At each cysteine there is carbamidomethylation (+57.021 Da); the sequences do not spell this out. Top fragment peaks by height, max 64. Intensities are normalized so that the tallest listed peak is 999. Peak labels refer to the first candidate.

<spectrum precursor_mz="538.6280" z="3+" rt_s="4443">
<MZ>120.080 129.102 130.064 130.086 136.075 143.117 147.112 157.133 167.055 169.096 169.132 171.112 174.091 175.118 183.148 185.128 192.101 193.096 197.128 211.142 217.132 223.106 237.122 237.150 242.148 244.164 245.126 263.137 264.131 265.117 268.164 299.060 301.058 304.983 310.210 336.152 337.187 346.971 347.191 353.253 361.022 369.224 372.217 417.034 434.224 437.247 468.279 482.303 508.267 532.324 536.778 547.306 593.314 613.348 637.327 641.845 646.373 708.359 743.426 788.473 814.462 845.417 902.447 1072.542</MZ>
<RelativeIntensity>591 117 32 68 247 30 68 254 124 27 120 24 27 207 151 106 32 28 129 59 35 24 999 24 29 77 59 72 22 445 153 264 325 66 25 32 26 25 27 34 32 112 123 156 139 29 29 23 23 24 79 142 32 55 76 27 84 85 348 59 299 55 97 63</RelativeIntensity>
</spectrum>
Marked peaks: [(120.080, "Imm-F"), (136.075, "Imm-Y"), (157.133, "a2"), (175.118, "y1"), (185.128, "b2"), (268.164, "internal-PLG"), (437.247, "y3"), (508.267, "y9^2+"), (536.778, "y10^2+"), (593.314, "y11^2+"), (637.327, "y5"), (641.845, "y12^2+"), (708.359, "y6"), (845.417, "y7"), (902.447, "y8"), (1072.542, "y10")]
Likeliest peptide: ALFPLGLGHAAEYVR - 99%
Mods: none; Molecular formula: C76H116N20O19; Monoisotopic mass: 1612.8726 Da; Intensity explained: 29%; Taxon: Mus musculus; Order not fixed by the main ion series: A1-L2, A11-E12, Y13-V14

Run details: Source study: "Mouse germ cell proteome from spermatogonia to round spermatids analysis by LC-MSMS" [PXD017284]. The sample material stems from Mus musculus. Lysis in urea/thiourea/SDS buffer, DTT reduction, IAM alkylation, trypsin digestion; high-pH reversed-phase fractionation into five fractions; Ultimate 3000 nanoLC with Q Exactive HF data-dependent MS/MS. Recorded for this sample: material: male germ cells; fraction: fraction 5. Digestion enzyme: trypsin. Run on Q Exactive HF, fragmented with HCD.